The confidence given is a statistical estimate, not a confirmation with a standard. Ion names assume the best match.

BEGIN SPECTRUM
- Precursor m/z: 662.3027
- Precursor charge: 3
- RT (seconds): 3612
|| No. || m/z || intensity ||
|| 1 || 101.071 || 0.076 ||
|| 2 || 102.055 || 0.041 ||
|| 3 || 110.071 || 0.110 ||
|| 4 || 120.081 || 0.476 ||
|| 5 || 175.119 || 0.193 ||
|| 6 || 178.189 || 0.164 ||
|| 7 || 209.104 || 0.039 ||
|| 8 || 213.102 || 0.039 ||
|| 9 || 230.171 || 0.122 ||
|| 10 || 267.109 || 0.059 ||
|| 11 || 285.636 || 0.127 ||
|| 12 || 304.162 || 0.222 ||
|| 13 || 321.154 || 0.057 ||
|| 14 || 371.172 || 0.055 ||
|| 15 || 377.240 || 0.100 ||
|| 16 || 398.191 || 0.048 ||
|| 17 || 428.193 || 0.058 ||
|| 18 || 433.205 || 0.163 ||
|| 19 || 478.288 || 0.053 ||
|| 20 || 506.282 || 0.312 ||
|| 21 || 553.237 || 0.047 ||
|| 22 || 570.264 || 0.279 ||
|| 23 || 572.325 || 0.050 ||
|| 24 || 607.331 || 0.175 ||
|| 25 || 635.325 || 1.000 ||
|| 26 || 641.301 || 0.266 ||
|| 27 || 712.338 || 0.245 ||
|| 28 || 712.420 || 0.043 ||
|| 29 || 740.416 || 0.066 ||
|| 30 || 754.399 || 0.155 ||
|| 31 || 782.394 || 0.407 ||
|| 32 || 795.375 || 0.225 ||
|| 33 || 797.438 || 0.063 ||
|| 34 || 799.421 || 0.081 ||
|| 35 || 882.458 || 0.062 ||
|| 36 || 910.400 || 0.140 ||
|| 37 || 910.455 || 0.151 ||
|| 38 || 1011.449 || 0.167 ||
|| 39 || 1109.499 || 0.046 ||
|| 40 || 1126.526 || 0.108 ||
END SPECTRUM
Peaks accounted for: 101.071: immonium Q | 102.055: immonium E | 110.071: immonium H | 120.081: immonium F | 175.119: y1 | 209.104: int AH | 230.171: tag ion | 267.109: int HE | 285.636: y4²⁺ | 304.162: y2 | 321.154: y5²⁺ | 377.240: b1 | 433.205: y3 | 478.288: a2 | 506.282: b2 | 553.237: y4-NH3 | 570.264: y4 | 607.331: a3 | 635.325: b3 | 641.301: y5 | 712.338: y6 | 754.399: a4 | 782.394: b4 | 795.375: y7-CH4SO | 882.458: a5 | 910.400: y8-CH4SO | 910.455: b5 | 1011.449: y9-CH4SO | 1109.499: b7-NH3 | 1126.526: b7
Sequence: (tmt)-FEEFQTDM(ox)AAHEER (very high)
Modifications: a TMT 6/10/11-plex tag on the N-terminus and oxidation on M8 | Chemical formula: C82[13C]4H126N21[15N]O30S | Intensity explained: 89% | Backbone bonds with an ion: 12 of 13 | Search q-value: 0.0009 | Source protein: Spectrin alpha chain, non-erythrocytic 1 (SPTAN1, Q13813) | Taxon: Homo sapiens | Measured neutral mass: 1983.886 Da

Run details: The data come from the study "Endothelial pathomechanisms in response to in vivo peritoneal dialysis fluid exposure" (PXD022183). Sample source (organism): Homo sapiens. For digestion, trypsin was used. Tandem mass spectra were obtained on Q Exactive by means of HCD fragmentation.